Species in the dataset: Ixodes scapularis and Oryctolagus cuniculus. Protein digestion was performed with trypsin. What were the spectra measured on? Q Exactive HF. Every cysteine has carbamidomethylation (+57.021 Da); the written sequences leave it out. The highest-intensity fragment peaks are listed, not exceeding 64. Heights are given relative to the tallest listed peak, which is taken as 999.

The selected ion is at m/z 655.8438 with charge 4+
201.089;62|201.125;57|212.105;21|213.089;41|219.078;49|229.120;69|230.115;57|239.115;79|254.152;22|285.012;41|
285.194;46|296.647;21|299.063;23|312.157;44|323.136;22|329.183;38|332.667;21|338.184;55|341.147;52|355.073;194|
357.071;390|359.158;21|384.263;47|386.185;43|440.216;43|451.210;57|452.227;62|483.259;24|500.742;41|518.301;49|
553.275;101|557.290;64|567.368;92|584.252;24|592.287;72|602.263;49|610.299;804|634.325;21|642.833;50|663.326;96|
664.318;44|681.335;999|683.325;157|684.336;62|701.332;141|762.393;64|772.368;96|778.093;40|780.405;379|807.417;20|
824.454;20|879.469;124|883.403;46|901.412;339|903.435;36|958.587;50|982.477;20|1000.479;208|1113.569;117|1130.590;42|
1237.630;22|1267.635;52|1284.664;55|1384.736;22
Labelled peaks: no assignments
Best hit: unknown